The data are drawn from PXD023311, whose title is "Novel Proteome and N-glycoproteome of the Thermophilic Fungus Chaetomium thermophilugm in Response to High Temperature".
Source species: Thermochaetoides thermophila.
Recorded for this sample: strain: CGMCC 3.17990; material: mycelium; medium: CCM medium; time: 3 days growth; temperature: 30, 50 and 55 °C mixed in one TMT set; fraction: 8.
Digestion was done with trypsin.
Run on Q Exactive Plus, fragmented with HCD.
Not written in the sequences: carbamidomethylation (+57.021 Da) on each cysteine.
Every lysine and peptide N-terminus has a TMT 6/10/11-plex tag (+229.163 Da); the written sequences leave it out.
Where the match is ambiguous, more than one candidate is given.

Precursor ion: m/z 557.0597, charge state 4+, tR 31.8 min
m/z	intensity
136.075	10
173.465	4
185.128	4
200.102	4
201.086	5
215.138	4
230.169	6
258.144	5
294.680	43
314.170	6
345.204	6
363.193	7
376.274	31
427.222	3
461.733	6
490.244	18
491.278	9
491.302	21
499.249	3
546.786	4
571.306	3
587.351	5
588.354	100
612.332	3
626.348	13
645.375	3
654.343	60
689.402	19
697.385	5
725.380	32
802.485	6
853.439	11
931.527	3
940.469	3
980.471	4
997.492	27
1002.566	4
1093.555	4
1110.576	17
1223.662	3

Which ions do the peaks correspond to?
376.274 -> y1, 491.302 -> y2, 588.354 -> y3, 294.680 -> y3²⁺, 689.402 -> y4, 345.204 -> y4²⁺, 802.485 -> y5, 931.527 -> y6, 1002.566 -> y7, 491.278 -> b3, 654.343 -> b4, 725.380 -> b5, 853.439 -> b6, 940.469 -> b7, 997.492 -> b8, 1110.576 -> b9, 1223.662 -> b10, 980.471 -> b8-NH3, 1093.555 -> b9-NH3, 626.348 -> a4, 697.385 -> a5, 185.128 -> internal LA, 200.102 -> internal AQ, 201.086 -> internal AE, 215.138 -> internal IT, 258.144 -> internal SGL, 314.170 -> internal LAE, 136.075 -> imm(Y), 230.169 -> whole tag

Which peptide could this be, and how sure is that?
1. FGGYAQSGLLAEITPDK (confidence 99%)

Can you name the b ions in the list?
b3, b4, b5, b6, b7, b8, b9 and b10.